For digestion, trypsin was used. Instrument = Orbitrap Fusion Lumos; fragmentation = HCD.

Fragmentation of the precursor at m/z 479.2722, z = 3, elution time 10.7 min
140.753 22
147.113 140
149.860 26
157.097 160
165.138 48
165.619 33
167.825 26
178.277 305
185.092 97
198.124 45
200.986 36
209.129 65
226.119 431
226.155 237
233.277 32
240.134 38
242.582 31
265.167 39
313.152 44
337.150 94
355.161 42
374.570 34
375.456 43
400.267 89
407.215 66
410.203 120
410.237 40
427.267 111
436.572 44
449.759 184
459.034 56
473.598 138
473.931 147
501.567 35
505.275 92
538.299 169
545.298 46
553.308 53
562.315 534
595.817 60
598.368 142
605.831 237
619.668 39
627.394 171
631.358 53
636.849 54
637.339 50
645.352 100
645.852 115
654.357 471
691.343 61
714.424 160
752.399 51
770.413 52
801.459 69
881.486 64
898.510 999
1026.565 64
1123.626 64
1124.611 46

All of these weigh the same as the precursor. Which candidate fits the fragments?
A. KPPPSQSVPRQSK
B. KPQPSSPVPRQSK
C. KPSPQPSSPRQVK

Selected: C, KPSPQPSSPRQVK. b and y ion matches: 7 for A, 9 for B and 17 for C.

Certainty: 0.99
Fragment ions: 147.113 y1; 157.097 b3^2; 185.092 internal-PS; 198.124 internal-PQ-CO; 209.129 b2-NH3; 226.119 internal-PQ; 226.155 b2; 313.152 internal-SPQ; 410.203 internal-PSPQ; 410.237 b4; 436.572 y12^3; 449.759 y8^2; 473.598 precursor-NH3^3; 473.931 precursor-NH3^3 iso1; 505.275 y9-NH3^2; 538.299 b5; 553.308 y10-H2O^2; 562.315 y10^2; 595.817 b11^2; 605.831 y11^2; 627.394 y5; 645.352 b12^2; 645.852 b12^2 iso1; 654.357 y12^2; 714.424 y6; 801.459 y7; 881.486 y8-NH3; 898.510 y8; 1026.565 y9; 1123.626 y10